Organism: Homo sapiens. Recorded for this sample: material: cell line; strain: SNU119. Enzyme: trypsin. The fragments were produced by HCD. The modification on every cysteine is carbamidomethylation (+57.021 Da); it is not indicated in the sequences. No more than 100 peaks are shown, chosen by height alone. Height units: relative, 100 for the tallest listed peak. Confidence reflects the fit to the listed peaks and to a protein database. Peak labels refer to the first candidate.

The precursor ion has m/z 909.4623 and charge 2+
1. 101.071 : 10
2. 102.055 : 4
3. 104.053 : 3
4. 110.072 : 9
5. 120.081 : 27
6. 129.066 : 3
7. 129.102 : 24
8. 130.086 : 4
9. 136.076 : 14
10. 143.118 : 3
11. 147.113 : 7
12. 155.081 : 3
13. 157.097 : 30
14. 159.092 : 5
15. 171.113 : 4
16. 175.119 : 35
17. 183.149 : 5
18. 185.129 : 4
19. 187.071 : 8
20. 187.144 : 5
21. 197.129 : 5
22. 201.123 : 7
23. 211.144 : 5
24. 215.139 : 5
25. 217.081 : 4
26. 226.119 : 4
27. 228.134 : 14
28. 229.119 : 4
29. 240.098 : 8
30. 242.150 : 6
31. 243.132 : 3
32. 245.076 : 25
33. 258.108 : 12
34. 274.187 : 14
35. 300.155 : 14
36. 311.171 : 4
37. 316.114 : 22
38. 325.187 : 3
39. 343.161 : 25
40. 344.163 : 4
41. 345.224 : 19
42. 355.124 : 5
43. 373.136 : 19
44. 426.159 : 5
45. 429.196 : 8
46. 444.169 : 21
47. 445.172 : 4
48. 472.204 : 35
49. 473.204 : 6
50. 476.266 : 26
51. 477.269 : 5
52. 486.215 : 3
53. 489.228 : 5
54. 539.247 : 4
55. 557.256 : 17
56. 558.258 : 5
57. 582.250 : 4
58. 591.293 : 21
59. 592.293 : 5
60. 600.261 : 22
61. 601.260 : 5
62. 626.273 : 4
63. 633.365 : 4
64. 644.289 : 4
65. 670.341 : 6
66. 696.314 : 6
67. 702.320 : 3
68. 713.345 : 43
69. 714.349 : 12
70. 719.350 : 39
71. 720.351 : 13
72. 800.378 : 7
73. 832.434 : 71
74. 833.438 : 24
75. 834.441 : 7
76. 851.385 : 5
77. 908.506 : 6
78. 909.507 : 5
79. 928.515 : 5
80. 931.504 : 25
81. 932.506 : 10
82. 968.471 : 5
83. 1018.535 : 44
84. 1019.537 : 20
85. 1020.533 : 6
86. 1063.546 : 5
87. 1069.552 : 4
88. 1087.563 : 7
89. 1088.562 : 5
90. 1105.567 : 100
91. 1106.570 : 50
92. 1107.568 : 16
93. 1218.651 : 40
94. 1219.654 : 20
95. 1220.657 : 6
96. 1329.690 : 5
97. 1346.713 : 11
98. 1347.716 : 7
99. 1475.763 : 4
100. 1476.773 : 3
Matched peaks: Imm-Q 101.07 | Imm-E 102.06 | Imm-M 104.05 | a1 129.10 | internal-AV-CO 143.12 | b1 157.10 | internal-AV 171.11 | y1 175.12 | internal-AD 187.07 | internal-LS 201.12 | internal-DE-CO 217.08 | b2 228.13 | internal-EQ-H2O 240.10 | internal-QL 242.15 | internal-DE 245.08 | internal-EQ 258.11 | y2 274.19 | internal-ADE 316.11 | b3 343.16 | b3 isotope 344.16 | y3 345.22 | internal-DEQ-H2O 355.12 | internal-DEQ 373.14 | internal-ADEQ 444.17 | internal-ADEQ isotope 445.17 | b4 472.20 | b4 isotope 473.20 | y4 476.27 | y4 isotope 477.27 | b5-H2O 582.25 | y5 591.29 | y5 isotope 592.29 | b5 600.26 | b5 isotope 601.26 | b6-NH3 696.31 | y6-NH3 702.32 | b6 713.35 | b6 isotope 714.35 | y6 719.35 | y6 isotope 720.35 | b7 800.38 | y7 832.43 | y7 isotope 833.44 | y7 2nd isotope 834.44 | y8 931.50 | y8 isotope 932.51 | b9-H2O 968.47 | y9 1018.54 | y9 isotope 1019.54 | y9 2nd isotope 1020.53 | y10-H2O 1087.56 | y10-H2O isotope 1088.56 | y10 1105.57 | y10 isotope 1106.57 | y10 2nd isotope 1107.57 | y11 1218.65 | y11 isotope 1219.65 | y11 2nd isotope 1220.66 | y12-NH3 1329.69 | y12 1346.71 | y12 isotope 1347.72 | y13 1475.76 | y13 isotope 1476.77
Candidates:
  (carb)-LADEQLSSVIQDMAVR (prob. 99%)
Calculated monoisotopic mass: 1816.8989 Da; Share of listed intensity explained: 82%; Bond coverage: 15 of 15